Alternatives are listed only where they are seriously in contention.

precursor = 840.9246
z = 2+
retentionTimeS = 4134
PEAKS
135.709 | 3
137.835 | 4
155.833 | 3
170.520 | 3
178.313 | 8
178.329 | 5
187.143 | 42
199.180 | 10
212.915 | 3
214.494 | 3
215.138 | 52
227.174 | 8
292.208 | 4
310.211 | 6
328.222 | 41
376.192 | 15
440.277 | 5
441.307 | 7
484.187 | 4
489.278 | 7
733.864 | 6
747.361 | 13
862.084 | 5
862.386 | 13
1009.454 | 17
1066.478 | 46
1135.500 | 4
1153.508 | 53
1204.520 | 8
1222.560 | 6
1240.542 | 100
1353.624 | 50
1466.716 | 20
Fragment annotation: {"376.192": "y4", "489.278": "y5", "747.361": "y7", "862.386": "y8", "1009.454": "y9", "1066.478": "y10", "1153.508": "y11", "1240.542": "y12", "1353.624": "y13", "1466.716": "y14", "733.864": "y14^2", "215.138": "b2", "328.222": "b3", "441.307": "b4", "1135.500": "y11-H2O", "310.211": "b3-H2O", "187.143": "a2", "199.180": "int. II-CO", "227.174": "int. II"}
Sequence: TIILSSGFDEEIGGSR
Confidence: 99%
Lower-ranked matches: -
PTMs: none; Mass error: -1.2 ppm; Explained intensity: 89%; Bond coverage: 10 of 15; Neutral mass: 1679.835 Da; Stretches of unproven order: T1-I2, G13-R16

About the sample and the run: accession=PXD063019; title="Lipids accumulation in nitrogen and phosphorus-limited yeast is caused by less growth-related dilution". The study covers Yarrowia lipolytica and Rhodotorula toruloides. Sample conditions: strain: IFO0880; material: cells; method: label-free data-dependent acquisition, Orbitrap Fusion Lumos. The proteins underwent trypsin digestion. Peptide fragmentation: HCD.